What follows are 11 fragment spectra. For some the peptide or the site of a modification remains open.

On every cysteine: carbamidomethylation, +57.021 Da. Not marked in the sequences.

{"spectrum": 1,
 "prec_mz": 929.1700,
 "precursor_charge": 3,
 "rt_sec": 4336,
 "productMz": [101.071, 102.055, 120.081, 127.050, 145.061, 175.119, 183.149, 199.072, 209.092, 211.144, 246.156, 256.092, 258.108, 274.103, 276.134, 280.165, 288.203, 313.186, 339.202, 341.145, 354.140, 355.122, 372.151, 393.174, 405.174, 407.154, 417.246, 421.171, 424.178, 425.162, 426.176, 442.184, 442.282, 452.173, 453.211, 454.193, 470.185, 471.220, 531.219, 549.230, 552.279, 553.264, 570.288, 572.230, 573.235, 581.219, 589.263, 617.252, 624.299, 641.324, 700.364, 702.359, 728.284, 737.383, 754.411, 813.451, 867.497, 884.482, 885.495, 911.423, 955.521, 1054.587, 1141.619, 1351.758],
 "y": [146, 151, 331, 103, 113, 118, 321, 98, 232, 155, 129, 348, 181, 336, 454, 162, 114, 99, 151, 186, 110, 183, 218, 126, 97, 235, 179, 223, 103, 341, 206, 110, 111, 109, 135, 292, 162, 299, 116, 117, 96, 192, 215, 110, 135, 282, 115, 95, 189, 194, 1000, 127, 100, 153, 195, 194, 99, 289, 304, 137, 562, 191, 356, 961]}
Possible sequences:
1. ADPPKN(deam)LPVIQMQPISVAAIPADELR with an M+1 precursor - very likely
Identified fragments: 101.071 is imm(Q); 102.055 is imm(E); 175.119 is y(1); 288.203 is y(2); 339.202 is int(QPI); 417.246 is y(3); 624.299 is b(6); 700.364 is y(6); 737.383 is b(7); 813.451 is y(7); 884.482 is y(8); 955.521 is y(9); 1054.587 is y(10); 1141.619 is y(11); 1351.758 is y(13)

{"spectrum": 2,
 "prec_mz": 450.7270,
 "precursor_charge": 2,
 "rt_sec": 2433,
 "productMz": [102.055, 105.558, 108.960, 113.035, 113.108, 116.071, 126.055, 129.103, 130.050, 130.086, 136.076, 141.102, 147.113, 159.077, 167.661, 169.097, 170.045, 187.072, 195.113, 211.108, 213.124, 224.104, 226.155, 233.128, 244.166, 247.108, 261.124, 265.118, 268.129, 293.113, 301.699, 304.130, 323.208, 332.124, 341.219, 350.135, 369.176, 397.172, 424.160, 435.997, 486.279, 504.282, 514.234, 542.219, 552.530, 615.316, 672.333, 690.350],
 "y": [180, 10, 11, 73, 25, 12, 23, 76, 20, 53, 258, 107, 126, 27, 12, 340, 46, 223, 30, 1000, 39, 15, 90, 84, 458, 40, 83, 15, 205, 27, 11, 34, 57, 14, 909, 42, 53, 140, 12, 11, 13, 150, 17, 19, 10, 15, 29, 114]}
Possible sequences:
1. LN(-nh3)GEYPPK - likely
Identified fragments: 102.055 is imm(E); 129.103 is y(1)-H2O; 130.086 is y(1)-NH3; 136.076 is imm(Y); 147.113 is y(1); 159.077 is int(GE-CO); 187.072 is int(GE); 195.113 is int(PP); 211.108 is b(2); 226.155 is y(2)-H2O; 233.128 is int(YP-CO); 244.166 is y(2); 261.124 is int(YP); 265.118 is int(EY-CO); 268.129 is b(3); 293.113 is int(EY); 323.208 is y(3)-H2O; 332.124 is int(GEY-H2O); 341.219 is y(3); 350.135 is int(GEY); 369.176 is a(4); 397.172 is b(4); 504.282 is y(4); 542.219 is b(5)-H2O; 615.316 is y(5)-H2O; 672.333 is y(6)-H2O; 690.350 is y(6)

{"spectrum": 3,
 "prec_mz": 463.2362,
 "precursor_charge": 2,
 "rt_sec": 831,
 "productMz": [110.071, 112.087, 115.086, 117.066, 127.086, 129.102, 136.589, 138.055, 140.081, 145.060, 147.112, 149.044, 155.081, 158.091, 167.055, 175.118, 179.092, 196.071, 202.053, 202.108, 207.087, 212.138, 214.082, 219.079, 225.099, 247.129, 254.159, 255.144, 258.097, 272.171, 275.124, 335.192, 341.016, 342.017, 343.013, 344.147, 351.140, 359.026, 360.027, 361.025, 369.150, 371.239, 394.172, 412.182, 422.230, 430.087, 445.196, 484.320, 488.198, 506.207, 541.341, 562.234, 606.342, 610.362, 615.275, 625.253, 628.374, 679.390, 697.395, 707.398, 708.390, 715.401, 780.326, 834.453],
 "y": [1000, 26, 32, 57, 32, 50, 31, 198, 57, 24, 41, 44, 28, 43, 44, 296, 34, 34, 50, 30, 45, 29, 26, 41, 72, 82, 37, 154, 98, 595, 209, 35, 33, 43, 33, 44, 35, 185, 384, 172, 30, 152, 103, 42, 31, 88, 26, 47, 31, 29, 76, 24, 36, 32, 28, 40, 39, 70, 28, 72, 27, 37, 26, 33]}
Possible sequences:
1. AM(ox)TGTLSTK - toss-up
Identified fragments: 129.102 is y(1)-H2O; 147.112 is y(1); 155.081 is b(2)-CH4SO; 219.079 is b(2); 335.192 is y(3); 606.342 is y(6); 707.398 is y(7)

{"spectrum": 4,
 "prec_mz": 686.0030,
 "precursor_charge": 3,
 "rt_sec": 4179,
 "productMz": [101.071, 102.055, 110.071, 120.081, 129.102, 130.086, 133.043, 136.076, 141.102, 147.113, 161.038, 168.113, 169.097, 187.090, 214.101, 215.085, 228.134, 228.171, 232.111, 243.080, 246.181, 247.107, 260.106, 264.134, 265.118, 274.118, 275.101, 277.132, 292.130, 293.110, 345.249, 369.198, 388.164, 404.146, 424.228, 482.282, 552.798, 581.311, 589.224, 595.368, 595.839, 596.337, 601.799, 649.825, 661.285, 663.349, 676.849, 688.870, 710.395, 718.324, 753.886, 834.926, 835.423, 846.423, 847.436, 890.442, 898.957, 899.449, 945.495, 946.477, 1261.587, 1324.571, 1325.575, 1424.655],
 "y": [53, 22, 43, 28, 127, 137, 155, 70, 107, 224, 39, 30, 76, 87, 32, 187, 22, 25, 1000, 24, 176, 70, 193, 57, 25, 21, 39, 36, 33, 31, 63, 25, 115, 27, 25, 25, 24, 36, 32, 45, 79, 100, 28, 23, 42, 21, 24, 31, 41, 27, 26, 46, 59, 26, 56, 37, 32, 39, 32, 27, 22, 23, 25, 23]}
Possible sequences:
1. CVQYEADFRPNMSIVVK - very likely
Identified fragments: 101.071 is imm(Q); 102.055 is imm(E); 120.081 is imm(F); 129.102 is y(1)-H2O; 130.086 is y(1)-NH3; 133.043 is a(1); 136.076 is imm(Y); 147.113 is y(1); 228.134 is int(VQ); 228.171 is y(2)-H2O; 232.111 is a(2); 246.181 is y(2); 260.106 is b(2); 264.134 is int(QY-CO); 265.118 is int(YE-CO); 275.101 is int(YE-H2O); 292.130 is int(QY); 293.110 is int(YE); 345.249 is y(3); 388.164 is b(3); 595.839 is y(10)++; 596.337 is y(10)++ 13C; 688.870 is y(12)++; 834.926 is y(14)++; 835.423 is y(14)++ 13C; 890.442 is y(15)-NH3++; 898.957 is y(15)++

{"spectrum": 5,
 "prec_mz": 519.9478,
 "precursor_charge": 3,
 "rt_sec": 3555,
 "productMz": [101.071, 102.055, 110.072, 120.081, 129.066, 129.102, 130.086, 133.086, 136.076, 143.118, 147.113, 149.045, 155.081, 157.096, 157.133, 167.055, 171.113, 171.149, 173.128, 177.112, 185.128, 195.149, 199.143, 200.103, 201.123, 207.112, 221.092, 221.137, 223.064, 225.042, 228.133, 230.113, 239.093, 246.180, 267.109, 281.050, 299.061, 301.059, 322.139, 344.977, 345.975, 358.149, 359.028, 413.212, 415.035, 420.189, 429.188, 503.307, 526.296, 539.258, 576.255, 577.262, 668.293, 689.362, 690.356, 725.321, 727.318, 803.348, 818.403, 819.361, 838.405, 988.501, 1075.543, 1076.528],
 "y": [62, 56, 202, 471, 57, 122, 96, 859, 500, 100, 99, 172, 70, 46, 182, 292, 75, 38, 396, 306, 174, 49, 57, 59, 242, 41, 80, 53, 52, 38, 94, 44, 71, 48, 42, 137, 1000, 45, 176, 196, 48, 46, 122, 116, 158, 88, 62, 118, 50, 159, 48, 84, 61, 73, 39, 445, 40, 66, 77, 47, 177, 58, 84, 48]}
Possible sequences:
1. IAVGAASGLEYLHEK - likely
Identified fragments: 102.055 is imm(E); 110.072 is imm(H); 129.102 is y(1)-H2O; 130.086 is y(1)-NH3; 136.076 is imm(Y); 147.113 is y(1); 157.133 is a(2); 185.128 is b(2); 207.112 is y(3)++; 413.212 is y(3); 526.296 is y(4); 689.362 is y(5); 818.403 is y(6); 988.501 is y(8); 1075.543 is y(9)

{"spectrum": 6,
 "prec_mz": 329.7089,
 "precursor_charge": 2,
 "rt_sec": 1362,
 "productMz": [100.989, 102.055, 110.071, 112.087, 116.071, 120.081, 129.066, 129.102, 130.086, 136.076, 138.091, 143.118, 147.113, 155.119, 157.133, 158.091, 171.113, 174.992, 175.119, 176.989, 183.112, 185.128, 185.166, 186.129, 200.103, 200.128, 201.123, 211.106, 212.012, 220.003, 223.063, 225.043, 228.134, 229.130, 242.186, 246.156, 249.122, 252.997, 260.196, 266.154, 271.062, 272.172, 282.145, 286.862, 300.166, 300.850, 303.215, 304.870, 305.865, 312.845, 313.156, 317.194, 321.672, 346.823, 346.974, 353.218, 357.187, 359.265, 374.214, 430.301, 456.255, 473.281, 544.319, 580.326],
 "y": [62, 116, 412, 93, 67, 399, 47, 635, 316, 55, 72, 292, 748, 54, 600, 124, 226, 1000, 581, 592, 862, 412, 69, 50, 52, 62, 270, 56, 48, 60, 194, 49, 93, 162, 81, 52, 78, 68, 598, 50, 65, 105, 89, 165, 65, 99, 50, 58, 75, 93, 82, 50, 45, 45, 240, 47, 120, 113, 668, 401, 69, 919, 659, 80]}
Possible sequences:
1. IAVGAAR with an M+1 precursor - near certain
Identified fragments: 112.087 is imm(R-NH3); 157.133 is a(2); 158.091 is y(1)-NH3; 175.119 is y(1); 185.128 is b(2); 200.103 is int(GAA); 228.134 is int(AVG); 229.130 is y(2)-NH3; 246.156 is y(2); 300.166 is y(3)-NH3; 317.194 is y(3); 357.187 is y(4)-NH3; 374.214 is y(4); 456.255 is y(5)-NH3; 473.281 is y(5); 544.319 is y(6)

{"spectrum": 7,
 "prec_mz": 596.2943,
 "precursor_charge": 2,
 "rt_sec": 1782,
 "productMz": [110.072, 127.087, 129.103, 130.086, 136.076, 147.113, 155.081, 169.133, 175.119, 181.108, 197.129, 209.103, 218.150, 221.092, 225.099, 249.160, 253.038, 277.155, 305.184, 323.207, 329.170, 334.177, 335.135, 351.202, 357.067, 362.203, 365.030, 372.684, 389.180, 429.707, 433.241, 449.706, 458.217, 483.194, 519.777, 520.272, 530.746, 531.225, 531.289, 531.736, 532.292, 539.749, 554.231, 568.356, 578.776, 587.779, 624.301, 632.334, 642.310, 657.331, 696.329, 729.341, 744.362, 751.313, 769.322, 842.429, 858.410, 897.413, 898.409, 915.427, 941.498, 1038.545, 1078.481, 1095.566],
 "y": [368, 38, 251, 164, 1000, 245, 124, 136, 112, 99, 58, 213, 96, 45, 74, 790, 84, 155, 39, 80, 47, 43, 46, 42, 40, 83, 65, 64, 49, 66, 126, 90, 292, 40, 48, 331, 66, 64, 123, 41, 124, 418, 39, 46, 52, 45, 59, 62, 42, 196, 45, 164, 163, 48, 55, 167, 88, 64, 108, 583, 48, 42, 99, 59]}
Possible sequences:
1. LYGNSHSAGSAK - near certain
Identified fragments: 110.072 is imm(H); 129.103 is y(1)-H2O; 130.086 is y(1)-NH3; 136.076 is imm(Y); 147.113 is y(1); 218.150 is y(2); 221.092 is int(YG); 225.099 is int(SH); 249.160 is a(2); 277.155 is b(2); 305.184 is y(3); 329.170 is y(7)++; 334.177 is b(3); 335.135 is int(YGN); 362.203 is y(4); 372.684 is y(8)++; 429.707 is y(9)++; 433.241 is y(5); 449.706 is y(10)-NH3++; 458.217 is y(10)++; 520.272 is y(6); 530.746 is y(11)-H2O++; 539.749 is y(11)++; 587.779 is parent-NH3++; 657.331 is y(7); 744.362 is y(8); 858.410 is y(9); 897.413 is y(10)-H2O; 898.409 is y(10)-NH3; 915.427 is y(10); 1078.481 is y(11)

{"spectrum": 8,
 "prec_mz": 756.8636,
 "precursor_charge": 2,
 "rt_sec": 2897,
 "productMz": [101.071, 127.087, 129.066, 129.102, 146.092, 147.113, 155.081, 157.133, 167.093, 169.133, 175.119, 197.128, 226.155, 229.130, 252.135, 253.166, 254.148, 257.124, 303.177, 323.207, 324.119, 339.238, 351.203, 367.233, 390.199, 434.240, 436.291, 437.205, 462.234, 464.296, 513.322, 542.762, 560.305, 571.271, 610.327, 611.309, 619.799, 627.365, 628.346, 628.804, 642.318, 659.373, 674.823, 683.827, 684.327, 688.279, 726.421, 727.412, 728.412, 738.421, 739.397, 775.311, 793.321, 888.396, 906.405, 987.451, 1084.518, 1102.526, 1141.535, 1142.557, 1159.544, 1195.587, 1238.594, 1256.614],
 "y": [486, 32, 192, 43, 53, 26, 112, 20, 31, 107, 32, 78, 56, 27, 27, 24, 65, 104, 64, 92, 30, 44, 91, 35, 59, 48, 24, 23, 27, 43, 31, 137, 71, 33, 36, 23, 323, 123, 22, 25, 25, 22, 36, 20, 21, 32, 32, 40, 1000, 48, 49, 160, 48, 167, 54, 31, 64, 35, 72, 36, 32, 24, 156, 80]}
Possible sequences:
1. GAQPGPVLS(ph)WHQR - very likely
Identified fragments: 101.071 is a(2); 127.087 is int(PG-CO); 129.066 is b(2); 155.081 is int(PG); 169.133 is int(PV-CO); 175.119 is y(1); 197.128 is int(PV); 229.130 is a(3); 252.135 is int(PGP); 257.124 is b(3); 303.177 is y(2); 351.203 is int(PGPV); 367.233 is int(GPVL); 542.762 is y(8)-H2O++; 571.271 is y(9)-H2O++; 619.799 is y(10)-H2O++; 628.804 is y(10)++; 683.827 is y(11)-H2O++; 684.327 is y(11)-NH3++; 775.311 is y(5)-H2O; 793.321 is y(5); 888.396 is y(6)-H2O; 906.405 is y(6); 987.451 is y(7)-H2O; 1084.518 is y(8)-H2O; 1102.526 is y(8); 1141.535 is y(9)-H2O; 1159.544 is y(9); 1238.594 is y(10)-H2O; 1256.614 is y(10)

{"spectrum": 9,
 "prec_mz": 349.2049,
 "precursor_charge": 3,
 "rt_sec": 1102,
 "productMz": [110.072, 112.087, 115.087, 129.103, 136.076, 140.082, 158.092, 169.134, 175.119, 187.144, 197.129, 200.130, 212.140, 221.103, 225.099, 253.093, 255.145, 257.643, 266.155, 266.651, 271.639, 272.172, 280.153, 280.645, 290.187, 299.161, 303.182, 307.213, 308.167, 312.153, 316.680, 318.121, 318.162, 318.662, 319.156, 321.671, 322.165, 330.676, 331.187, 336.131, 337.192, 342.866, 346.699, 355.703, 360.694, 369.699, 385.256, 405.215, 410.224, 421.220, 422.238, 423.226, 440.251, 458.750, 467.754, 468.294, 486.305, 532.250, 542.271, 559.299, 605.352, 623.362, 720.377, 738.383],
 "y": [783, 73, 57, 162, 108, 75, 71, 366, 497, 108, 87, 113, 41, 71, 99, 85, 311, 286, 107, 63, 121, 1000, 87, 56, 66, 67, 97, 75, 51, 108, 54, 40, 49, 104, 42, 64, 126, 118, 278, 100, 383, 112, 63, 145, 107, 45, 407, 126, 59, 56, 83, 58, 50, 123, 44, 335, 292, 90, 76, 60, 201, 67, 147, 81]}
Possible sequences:
1. KPDRYLPR with an M+1 precursor - near certain
Identified fragments: 112.087 is imm(R-NH3); 136.076 is imm(Y); 158.092 is y(1)-NH3; 175.119 is y(1); 255.145 is y(2)-NH3; 272.172 is y(2); 321.671 is b(5)-H2O++; 322.165 is b(5)-NH3++; 330.676 is b(5)++; 342.866 is parent-H2O+++; 385.256 is y(3); 410.224 is y(6)++; 458.750 is y(7)++; 532.250 is int(PDRY)

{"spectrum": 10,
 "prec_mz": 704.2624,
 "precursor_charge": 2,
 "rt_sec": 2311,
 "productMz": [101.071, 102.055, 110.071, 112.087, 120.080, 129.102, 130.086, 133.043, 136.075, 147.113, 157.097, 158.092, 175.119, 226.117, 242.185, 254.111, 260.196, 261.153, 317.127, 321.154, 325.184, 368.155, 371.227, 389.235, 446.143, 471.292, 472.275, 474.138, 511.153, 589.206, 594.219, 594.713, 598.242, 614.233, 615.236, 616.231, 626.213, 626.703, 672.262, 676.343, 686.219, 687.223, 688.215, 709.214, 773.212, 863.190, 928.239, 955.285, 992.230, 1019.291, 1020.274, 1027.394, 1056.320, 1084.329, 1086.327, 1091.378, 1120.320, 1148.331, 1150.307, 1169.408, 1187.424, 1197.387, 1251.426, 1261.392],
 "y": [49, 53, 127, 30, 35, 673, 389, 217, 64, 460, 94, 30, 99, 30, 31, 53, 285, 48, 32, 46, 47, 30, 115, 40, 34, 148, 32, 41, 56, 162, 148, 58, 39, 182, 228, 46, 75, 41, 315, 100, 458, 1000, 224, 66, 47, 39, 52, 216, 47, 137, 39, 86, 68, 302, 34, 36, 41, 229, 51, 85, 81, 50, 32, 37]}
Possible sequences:
1. GVCGDM(ox)DMDEIK and a sodium ion in place of a proton (+21.982 Da), position not fixed by the fragments - likely
2. GVCGDMDM(ox)DEIK + a sodium ion in place of a proton (+21.982 Da) (site open) - long shot
Same sequence; the site is what is uncertain.
Identified fragments for the leading candidate: 102.055 is imm(E); 129.102 is a(2); 130.086 is y(1)-NH3; 133.043 is imm(C(cam)); 147.113 is y(1); 157.097 is b(2); 242.185 is y(2)-H2O; 260.196 is y(2); 317.127 is b(3); 371.227 is y(3)-H2O; 389.235 is y(3); 511.153 is b(5); 594.219 is y(10)-CH4SO++; 626.213 is y(10)++; 672.262 is parent-CH4SO++; 773.212 is b(7); 955.285 is b(9)-CH4SO; 1019.291 is b(9); 1027.394 is y(9)-CH4SO; 1084.329 is b(10)-CH4SO; 1091.378 is y(9); 1148.331 is b(10); 1187.424 is y(10)-CH4SO; 1251.426 is y(10); 1261.392 is b(11)

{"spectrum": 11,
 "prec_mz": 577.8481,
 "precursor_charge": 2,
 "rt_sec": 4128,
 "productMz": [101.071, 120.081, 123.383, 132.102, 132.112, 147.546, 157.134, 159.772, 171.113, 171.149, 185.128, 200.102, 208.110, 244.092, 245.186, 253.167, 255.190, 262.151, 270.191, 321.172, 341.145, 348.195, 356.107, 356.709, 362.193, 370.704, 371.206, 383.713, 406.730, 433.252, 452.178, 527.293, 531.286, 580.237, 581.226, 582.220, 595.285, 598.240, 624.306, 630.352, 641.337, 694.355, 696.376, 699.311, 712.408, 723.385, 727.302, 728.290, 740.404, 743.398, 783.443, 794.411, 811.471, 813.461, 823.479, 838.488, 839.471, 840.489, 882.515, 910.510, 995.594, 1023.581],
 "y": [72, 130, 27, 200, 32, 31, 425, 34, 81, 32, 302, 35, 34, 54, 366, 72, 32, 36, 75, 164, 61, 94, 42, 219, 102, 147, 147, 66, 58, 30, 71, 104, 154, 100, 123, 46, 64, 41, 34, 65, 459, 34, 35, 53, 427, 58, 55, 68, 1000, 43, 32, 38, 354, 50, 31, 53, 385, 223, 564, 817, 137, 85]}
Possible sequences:
1. LRQENVVALL - near certain
Identified fragments: 101.071 is imm(Q); 132.102 is y(1); 157.134 is int(AL-CO); 171.113 is int(VA); 185.128 is int(AL); 244.092 is int(EN); 245.186 is y(2); 253.167 is b(2)-NH3; 270.191 is b(2); 321.172 is b(5)++; 362.193 is b(6)-NH3++; 370.704 is b(6)++; 527.293 is b(4); 624.306 is b(5)-NH3; 641.337 is b(5); 712.408 is a(6); 723.385 is b(6)-NH3; 740.404 is b(6); 839.471 is b(7); 882.515 is a(8); 910.510 is b(8)

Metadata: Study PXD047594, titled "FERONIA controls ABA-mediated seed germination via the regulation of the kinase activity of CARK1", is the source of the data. The sample material stems from Arabidopsis thaliana. IP pull-down proteins on beads denatured in GdmCl, filter-aided trypsin digestion (10 kDa), C18 stage-tip desalting; nanoLC C18 90 min gradient on Q Exactive HF-X, positive DDA top-20 HCD. Experimental condition: material: immunoprecipitated protein; extract: immunoprecipitation, tryptic digest. Proteolysis was carried out with trypsin. Peptides were fragmented with HCD.